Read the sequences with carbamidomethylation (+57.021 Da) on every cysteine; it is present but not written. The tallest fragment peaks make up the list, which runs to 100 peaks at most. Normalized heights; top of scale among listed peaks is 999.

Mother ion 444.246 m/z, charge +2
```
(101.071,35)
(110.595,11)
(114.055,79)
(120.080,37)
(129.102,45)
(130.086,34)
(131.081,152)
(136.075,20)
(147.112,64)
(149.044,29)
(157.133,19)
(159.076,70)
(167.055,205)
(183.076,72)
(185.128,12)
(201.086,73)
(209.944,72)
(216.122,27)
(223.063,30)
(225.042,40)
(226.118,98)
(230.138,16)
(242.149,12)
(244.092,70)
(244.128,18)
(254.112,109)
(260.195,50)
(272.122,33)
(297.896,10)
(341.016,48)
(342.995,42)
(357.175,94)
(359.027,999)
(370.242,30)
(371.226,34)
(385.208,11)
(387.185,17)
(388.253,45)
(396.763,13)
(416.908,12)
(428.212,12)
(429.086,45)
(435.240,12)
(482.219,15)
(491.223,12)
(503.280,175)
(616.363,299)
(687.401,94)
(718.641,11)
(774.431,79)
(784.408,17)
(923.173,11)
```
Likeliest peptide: (ac)-ASALDQLK
Chance of being right: 99%
Modifications: acetylation on the N-terminus
Molecular formula: C38H66N10O14
Calculated mass: 886.4760 Da
Share of listed intensity explained: 42%
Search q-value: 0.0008
From protein: Transaldolase (LOC116300238, A0A6P8IA19)
What each peak is: y5 at 616.363; y4 at 503.280; b3-H2O at 254.112; y6 at 687.401; internal LDQ at 357.175; b1 at 114.055; y7 at 774.431; b2 at 201.086; b2-H2O at 183.076; y1 at 147.112; y2 at 260.195; y1-H2O at 129.102; y3 at 388.253; imm Q at 101.071; y3-NH3 at 371.226; y1-NH3 at 130.086; b3 at 272.122; y3-H2O at 370.242; a3 at 244.128; internal SALD at 387.185; b5-H2O at 482.219; precursor-H2O^2+ at 435.240; internal ALDQ at 428.212; b4 at 385.208

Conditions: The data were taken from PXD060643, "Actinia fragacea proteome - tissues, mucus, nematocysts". Material from Actinia fragacea was analysed. Conditions of this sample: extract: SDT buffer protein extract, trypsin digest. Proteins were proteolysed with trypsin. Spectra from Q Exactive HF.